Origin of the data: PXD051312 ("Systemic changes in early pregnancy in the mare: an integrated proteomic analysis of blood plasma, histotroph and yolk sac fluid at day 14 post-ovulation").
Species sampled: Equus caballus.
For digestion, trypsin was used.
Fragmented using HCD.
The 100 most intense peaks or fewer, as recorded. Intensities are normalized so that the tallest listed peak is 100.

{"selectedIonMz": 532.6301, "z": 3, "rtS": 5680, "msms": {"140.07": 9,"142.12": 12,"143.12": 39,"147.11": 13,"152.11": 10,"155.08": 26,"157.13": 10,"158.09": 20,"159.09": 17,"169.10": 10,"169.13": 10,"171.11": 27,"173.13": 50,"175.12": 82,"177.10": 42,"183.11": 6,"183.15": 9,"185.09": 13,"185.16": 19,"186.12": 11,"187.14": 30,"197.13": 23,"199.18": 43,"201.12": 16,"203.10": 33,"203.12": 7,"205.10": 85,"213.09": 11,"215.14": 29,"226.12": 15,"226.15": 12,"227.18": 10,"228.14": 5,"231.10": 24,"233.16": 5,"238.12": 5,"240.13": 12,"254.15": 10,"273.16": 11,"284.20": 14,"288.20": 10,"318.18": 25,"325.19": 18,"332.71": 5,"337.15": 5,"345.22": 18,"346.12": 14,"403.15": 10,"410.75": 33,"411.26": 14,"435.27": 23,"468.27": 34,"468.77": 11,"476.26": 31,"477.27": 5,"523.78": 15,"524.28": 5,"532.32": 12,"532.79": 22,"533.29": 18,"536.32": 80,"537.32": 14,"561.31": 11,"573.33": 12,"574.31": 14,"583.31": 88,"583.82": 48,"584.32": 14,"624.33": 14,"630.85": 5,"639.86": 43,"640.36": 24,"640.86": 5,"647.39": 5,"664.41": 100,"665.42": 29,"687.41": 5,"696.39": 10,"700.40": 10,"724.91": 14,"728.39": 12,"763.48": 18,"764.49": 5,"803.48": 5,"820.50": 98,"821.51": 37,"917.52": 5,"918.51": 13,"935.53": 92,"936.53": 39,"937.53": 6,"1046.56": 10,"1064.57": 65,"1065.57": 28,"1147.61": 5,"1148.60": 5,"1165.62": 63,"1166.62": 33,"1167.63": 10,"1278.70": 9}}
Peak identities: internal GL-CO 143.12, y1-NH3+ 158.09, internal GL 171.11, y1+ 175.12, a2+ 177.10, internal LT-CO 187.14, internal LT-H2O 197.13, internal LL-CO 199.18, internal TE-CO 203.10, b2+ 205.10, internal TE-H2O 213.09, internal LT 215.14, internal LL 227.18, internal TE 231.10, internal GLL 284.20, y2+ 288.20, b3+ 318.18, y5++ 332.71, internal TED 346.12, internal TEDG 403.15, y7++ 410.75, y7++ 13C 411.26, y3+ 435.27, y8++ 468.27, y8++ 13C 468.77, y9-H2O++ 523.78, y4+ 536.32, y4+ 13C 537.32, y10-H2O++ 574.31, y10++ 583.31, y10++ 13C 583.82, y10++ 13C2 584.32, y11-H2O++ 630.85, y11++ 639.86, y11++ 13C 640.36, y5-NH3+ 647.39, y5+ 664.41, y5+ 13C 665.42, y13++ 724.91, y6+ 763.48, y6+ 13C 764.49, y7-NH3+ 803.48, y7+ 820.50, y7+ 13C 821.51, y8-H2O+ 917.52, y8-NH3+ 918.51, y8+ 935.53, y8+ 13C 936.53, y9-H2O+ 1046.56, y9+ 1064.57, y9+ 13C 1065.57, y10-H2O+ 1147.61, y10-H2O+ 13C 1148.60, y10+ 1165.62, y10+ 13C 1166.62, y11+ 1278.70
Interpretation: FGLLTEDGVKTFLR
Estimated probability: 99%
PTMs: none; Precursor mass error: -2.1 ppm; Intensity explained: 76%; Backbone bonds with an ion: 13 of 13; Species: Equus caballus; Precursor neutral mass: 1594.868 Da; Order taken from the database: none